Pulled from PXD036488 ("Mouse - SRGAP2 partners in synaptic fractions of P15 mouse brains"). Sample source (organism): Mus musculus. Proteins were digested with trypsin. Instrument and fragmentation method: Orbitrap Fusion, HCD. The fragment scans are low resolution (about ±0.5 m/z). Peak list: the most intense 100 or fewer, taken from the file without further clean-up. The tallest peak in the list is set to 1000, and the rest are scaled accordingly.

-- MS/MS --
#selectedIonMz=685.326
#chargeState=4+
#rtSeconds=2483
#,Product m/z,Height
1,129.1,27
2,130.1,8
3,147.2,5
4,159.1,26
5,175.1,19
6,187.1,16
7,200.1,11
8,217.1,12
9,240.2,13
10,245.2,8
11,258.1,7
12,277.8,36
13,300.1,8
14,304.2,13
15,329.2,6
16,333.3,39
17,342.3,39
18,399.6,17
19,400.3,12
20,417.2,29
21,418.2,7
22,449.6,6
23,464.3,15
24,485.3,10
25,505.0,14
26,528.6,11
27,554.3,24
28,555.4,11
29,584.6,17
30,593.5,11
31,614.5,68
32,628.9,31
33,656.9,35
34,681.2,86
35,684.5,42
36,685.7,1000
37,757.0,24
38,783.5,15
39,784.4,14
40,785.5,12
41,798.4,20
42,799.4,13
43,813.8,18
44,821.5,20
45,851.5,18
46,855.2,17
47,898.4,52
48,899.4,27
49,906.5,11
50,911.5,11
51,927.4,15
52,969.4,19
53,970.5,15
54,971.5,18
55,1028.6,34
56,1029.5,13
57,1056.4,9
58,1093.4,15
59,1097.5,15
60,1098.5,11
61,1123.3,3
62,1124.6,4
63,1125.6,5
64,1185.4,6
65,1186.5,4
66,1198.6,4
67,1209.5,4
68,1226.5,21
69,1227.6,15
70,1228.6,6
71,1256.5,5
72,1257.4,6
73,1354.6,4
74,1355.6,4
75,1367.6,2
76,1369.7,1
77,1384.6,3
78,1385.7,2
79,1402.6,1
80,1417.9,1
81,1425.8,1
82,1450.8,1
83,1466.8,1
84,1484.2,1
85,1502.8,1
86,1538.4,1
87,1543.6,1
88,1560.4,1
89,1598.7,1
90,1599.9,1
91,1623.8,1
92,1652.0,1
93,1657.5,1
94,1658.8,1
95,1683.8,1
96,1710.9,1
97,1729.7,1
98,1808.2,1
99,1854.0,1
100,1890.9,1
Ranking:
* DALVRDLDAQEKQAEEEDEHLER (prob. 99%)
Molecular formula: C112H180N34O46
Calculated monoisotopic mass: 2737.2791 Da
Intensity explained: 31%
Backbone bonds with an ion: 18 of 22
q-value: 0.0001
Source protein: EH domain-binding protein 1 (Ehbp1, Q69ZW3)
Species: Mus musculus
Annotated peaks:
175.1 → y1 +R
304.2 → y2 +E
417.2 → y3 +L
554.3 → y4 +H
277.8 → y4 2+
342.3 → y5 2+ +E
798.4 → y6 +D
399.6 → y6 2+
927.4 → y7 +E
464.3 → y7 2+
1056.4 → y8 +E
1185.4 → y9 +E
593.5 → y9 2+
1256.5 → y10 +A
628.9 → y10 2+
1384.6 → y11 +Q
757.0 → y12 2+ +K
505.0 → y12 3+
821.5 → y13 2+ +E
813.8 → y20 3+
851.5 → y21 3+ +L
187.1 → b2 +DA
300.1 → b3 +L
783.5 → b7
898.4 → b8 +D
449.6 → b8 2+
485.3 → b9 2+ +A
1097.5 → b10 +Q
1226.5 → b11 +E
1354.6 → b12 +K
906.5 → b16 2+
1028.6 → b18 2+ +ED
1093.4 → b19 2+ +E
400.3 → y3-NH3
1367.6 → y11-NH3
159.1 → a2
1198.6 → a11
418.2 → y3 isotope
799.4 → y6 isotope
899.4 → b8 isotope
1098.5 → b10 isotope
1186.5 → y9 isotope
1227.6 → b11 isotope
1355.6 → b12 isotope
1385.7 → y11 isotope